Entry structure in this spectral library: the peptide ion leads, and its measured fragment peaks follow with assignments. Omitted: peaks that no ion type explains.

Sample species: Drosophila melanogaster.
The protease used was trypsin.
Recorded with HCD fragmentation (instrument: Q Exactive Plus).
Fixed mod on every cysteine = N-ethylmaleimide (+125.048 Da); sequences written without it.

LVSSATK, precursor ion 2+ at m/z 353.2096
m/z 72.0816 (I 27) immonium V
m/z 74.0608 (I 1) immonium T
m/z 84.0814 (I 6) immonium K-17
m/z 86.0971 (I 100) immonium L/I
m/z 129.1024 (I 6) y1-18
m/z 130.0866 (I 4) y1-17
m/z 147.1129 (I 8) y1
m/z 185.1650 (I 75) a2
m/z 213.1599 (I 21) b2
m/z 228.0980 (I 2) int SSA-18
m/z 230.1500 (I 3) y2-18
m/z 246.1086 (I 2) int SSA
m/z 248.1606 (I 10) y2
m/z 319.1975 (I 4) y3
m/z 344.2044 (I 4) prec-18(2+)
m/z 347.1564 (I 2) int SSAT
m/z 406.2300 (I 4) y4
m/z 475.2511 (I 5) y5-18
m/z 493.2618 (I 68) y5
m/z 574.3178 (I 3) y6-18
m/z 592.3302 (I 15) y6
Est. probability: 99%

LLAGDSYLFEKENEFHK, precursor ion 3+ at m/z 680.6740
m/z 147.1130 (I 7) y1
m/z 157.1339 (I 3) int LA-28
m/z 185.1287 (I 3) int LA
m/z 199.1807 (I 74) a2
m/z 227.1756 (I 32) b2
m/z 244.0931 (I 3) int EN
m/z 251.1031 (I 2) int SY
m/z 258.1442 (I 2) int EK
m/z 266.1618 (I 4) y2-18
m/z 284.1720 (I 9) y2
m/z 298.2130 (I 2) b3
m/z 331.1253 (I 2) int AGDS
m/z 357.1776 (I 2) int LAGD
m/z 364.1874 (I 2) int SYL
m/z 431.2408 (I 6) y3
m/z 604.2902 (I 4) y9(2+)
m/z 660.8337 (I 4) y10(2+)
m/z 674.3257 (I 4) y5
m/z 742.3664 (I 3) y11(2+)
m/z 785.3577 (I 2) y6-18
m/z 785.8798 (I 13) y12(2+)
m/z 803.3676 (I 6) y6
m/z 862.8949 (I 3) y14-18(2+)
m/z 871.9043 (I 28) y14(2+)
m/z 898.4174 (I 10) y15-18(2+)
m/z 907.4236 (I 100) y15(2+)
m/z 931.4654 (I 8) y7
m/z 963.9634 (I 15) y16(2+)
m/z 1042.4888 (I 2) y8-18
m/z 1060.5055 (I 9) y8
m/z 1207.5757 (I 15) y9
m/z 1320.6603 (I 8) y10
Est. probability: 99%

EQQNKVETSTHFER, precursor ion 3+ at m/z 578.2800
m/z 175.1192 (I 23) y1
m/z 226.1190 (I 7) y3(2+)
m/z 258.1087 (I 8) b2
m/z 294.6483 (I 23) y4(2+)
m/z 304.1617 (I 7) y2
m/z 368.1559 (I 11) b3-18
m/z 388.6881 (I 7) y6(2+)
m/z 439.2119 (I 16) y7(2+)
m/z 451.2311 (I 11) y3
m/z 503.7331 (I 12) y8(2+)
m/z 535.2656 (I 9) y13(3+)
m/z 553.2680 (I 7) y9(2+)
m/z 572.2770 (I 100) prec-18(3+)
m/z 588.2906 (I 19) y4
m/z 617.3162 (I 12) y10(2+)
m/z 689.3386 (I 11) y5
m/z 709.3684 (I 8) b6-18
m/z 729.3641 (I 6) y12-18(2+)
m/z 729.8552 (I 11) y12-17(2+)
m/z 776.3710 (I 16) y6
m/z 877.4149 (I 9) y7
m/z 1006.4594 (I 10) y8
m/z 1105.5251 (I 7) y9
Est. probability: 99%

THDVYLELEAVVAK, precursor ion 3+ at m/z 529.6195
m/z 110.0717 (I 14) immonium H
m/z 129.1025 (I 29) y1-18
m/z 130.0864 (I 11) y1-17
m/z 136.0759 (I 51) immonium Y
m/z 147.1129 (I 26) y1
m/z 171.1129 (I 8) int AV
m/z 200.1394 (I 8) y2-18
m/z 201.0871 (I 9) int EA
m/z 215.1392 (I 23) int LE-28
m/z 218.1502 (I 39) y2
m/z 225.1233 (I 10) int LE-18
m/z 239.1140 (I 19) b2
m/z 243.1340 (I 35) int LE
m/z 244.1656 (I 16) y5(2+)
m/z 253.0930 (I 8) int HD
m/z 270.1815 (I 8) int AVV
m/z 300.1558 (I 16) int EAV
m/z 314.1712 (I 9) int LEA
m/z 317.2185 (I 51) y3
m/z 354.1416 (I 29) b3
m/z 365.2280 (I 7) y7(2+)
m/z 399.2244 (I 8) int EAVV
m/z 413.2392 (I 9) int LEAV
m/z 416.2863 (I 17) y4
m/z 453.2094 (I 63) b4
m/z 487.3242 (I 67) y5
m/z 588.2775 (I 21) a5
m/z 598.2611 (I 7) b5-18
m/z 598.3561 (I 13) y6-18
m/z 616.2732 (I 97) b5
m/z 616.3664 (I 100) y6
m/z 701.3616 (I 9) a6
m/z 711.3452 (I 8) b6-18
m/z 729.3566 (I 60) b6
m/z 729.4509 (I 67) y7
m/z 830.4015 (I 6) a7
m/z 840.3898 (I 7) b7-18
m/z 840.4825 (I 13) y8-18
m/z 858.3998 (I 72) b7
m/z 858.4926 (I 28) y8
Est. probability: 99%